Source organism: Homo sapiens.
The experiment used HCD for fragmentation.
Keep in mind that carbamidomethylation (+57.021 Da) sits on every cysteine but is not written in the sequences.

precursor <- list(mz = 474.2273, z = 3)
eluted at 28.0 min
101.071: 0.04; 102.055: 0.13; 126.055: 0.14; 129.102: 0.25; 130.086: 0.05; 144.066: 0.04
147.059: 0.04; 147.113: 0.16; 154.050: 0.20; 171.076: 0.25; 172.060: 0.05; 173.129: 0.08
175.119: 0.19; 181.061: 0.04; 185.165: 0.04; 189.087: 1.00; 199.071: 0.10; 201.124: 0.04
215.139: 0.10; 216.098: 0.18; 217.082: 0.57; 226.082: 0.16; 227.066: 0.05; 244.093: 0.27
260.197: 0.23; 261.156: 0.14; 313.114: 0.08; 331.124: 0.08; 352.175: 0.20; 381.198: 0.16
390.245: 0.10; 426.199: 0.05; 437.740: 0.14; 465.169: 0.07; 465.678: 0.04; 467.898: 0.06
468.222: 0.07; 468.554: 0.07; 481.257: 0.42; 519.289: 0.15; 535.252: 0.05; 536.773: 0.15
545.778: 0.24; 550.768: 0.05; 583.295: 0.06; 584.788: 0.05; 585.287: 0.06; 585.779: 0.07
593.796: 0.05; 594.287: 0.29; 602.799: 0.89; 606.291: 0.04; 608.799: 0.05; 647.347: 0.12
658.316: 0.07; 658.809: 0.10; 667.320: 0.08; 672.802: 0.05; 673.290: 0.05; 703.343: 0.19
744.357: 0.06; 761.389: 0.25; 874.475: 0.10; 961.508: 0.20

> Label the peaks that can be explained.
175.119 [y1 +R] | 390.245 [y3 +SK] | 519.289 [y4 +E] | 647.347 [y5 +Q] | 761.389 [y6 +N] | 381.198 [y6++] | 874.475 [y7 +L] | 437.740 [y7++] | 961.508 [y8 +S] | 481.257 [y8++] | 545.778 [y9++ +E] | 602.799 [y10++ +N] | 667.320 [y11++ +E] | 217.082 [b2 +SE] | 331.124 [b3 +N] | 744.357 [y6-NH3] | 536.773 [y9-H2O++] | 593.796 [y10-H2O++] | 594.287 [y10-NH3++] | 658.316 [y11-H2O++] | 658.809 [y11-NH3++] | 199.071 [b2-H2O] | 313.114 [b3-H2O] | 189.087 [a2] | 468.222 [parent-H2O+++] | 468.554 [parent-NH3+++] | 173.129 [internal SL-CO] | 201.124 [internal SL] | 216.098 [internal EN-CO] | 226.082 [internal EN-H2O] | 244.093 [internal EN] | 101.071 [imm(Q)] | 102.055 [imm(E)]

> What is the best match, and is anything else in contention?
SENESLNQESKR (0.99)

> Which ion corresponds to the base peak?
That's a2 at m/z 189.087, in other words the first 2 residues (SE), charge 1+, minus CO.